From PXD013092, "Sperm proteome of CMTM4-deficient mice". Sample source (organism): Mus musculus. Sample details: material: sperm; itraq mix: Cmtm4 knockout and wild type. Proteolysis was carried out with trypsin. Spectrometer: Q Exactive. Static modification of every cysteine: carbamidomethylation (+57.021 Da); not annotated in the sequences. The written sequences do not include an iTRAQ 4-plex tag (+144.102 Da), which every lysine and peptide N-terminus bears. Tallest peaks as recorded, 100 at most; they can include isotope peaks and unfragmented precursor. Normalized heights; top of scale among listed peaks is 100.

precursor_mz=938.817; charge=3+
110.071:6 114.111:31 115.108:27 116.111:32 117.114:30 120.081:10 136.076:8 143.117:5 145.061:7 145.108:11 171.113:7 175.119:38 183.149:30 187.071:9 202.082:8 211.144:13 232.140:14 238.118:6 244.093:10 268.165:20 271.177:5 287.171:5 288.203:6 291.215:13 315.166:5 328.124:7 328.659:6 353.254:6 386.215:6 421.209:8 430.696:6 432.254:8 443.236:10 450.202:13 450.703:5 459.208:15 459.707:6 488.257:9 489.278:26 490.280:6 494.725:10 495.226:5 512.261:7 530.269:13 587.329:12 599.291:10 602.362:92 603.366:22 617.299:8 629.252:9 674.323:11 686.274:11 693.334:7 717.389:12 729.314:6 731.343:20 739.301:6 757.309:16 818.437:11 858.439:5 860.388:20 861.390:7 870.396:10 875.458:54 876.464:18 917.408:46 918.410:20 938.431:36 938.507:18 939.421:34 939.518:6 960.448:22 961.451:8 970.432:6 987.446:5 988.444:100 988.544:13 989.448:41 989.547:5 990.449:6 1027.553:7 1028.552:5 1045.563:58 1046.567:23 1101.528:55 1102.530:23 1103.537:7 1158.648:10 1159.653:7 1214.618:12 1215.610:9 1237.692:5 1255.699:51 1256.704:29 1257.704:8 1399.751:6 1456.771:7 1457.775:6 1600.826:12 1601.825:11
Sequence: SPGGSSGGEGALIGSGGSPLGLGTDIGGSIR
Match confidence: 0.99
Modified residues: only the fixed ones; Monoisotopic mass: 2813.4277 Da; Protein's organism: Mus musculus; Precursor neutral mass: 2813.429 Da; Residues the ladder does not order: P2-G3, G14-S15, G17-S18, G28-S29
Assignments: 988.44 is b11+, 602.36 is y6+, 1045.56 is y11+, 1101.53 is b12+, 875.46 is y9+, 1255.70 is y13+, 917.41 is b10+, 989.45 is b11+ M+1, 175.12 is y1+, 116.11 is reporter, 114.11 is reporter, 183.15 is PL-CO internal, 117.11 is reporter, 1256.70 is y13+ M+1, 115.11 is reporter, 489.28 is y5+, 1046.57 is y11+ M+1, 1102.53 is b12+ M+1, 603.37 is y6+ M+1, 960.45 is a11+, 268.17 is PLG internal, 860.39 is b9+, 918.41 is b10+ M+1, 731.34 is b8+, 876.46 is y9+ M+1, 232.14 is b1+, 988.54 is y10+, 211.14 is PL internal, 530.27 is b5+, 1600.83 is y18+, 1214.62 is b13+, 717.39 is y7+, 145.11 is intact tag, 1601.83 is y18+ M+1, 818.44 is y8+, 674.32 is b7+, 1158.65 is y12+, 599.29 is b6-H2O+, 443.24 is b4+, 244.09 is GGE internal, 187.07 is GE internal, 617.30 is b6+, 961.45 is a11+ M+1, 432.25 is y4+, 202.08 is GGS internal, 1257.70 is y13+ M+2, 1103.54 is b12+ M+2, 1159.65 is y12+ M+1, 512.26 is b5-H2O+, 1456.77 is y16+, 1027.55 is y11-H2O+, 145.06 is GS internal, 171.11 is IG internal, 861.39 is b9+ M+1, 490.28 is y5+ M+1, 990.45 is b11+ M+2, 1457.78 is y16+ M+1, 386.22 is b3+, 970.43 is b11-H2O+, 1399.75 is y15+, 288.20 is y2+, 1237.69 is y13-H2O+, 858.44 is y9-NH3+, 271.18 is y2-NH3+, 989.55 is y10+ M+1, 1028.55 is y11-H2O+ M+1, 143.12 is IG-CO internal, 315.17 is IGSG internal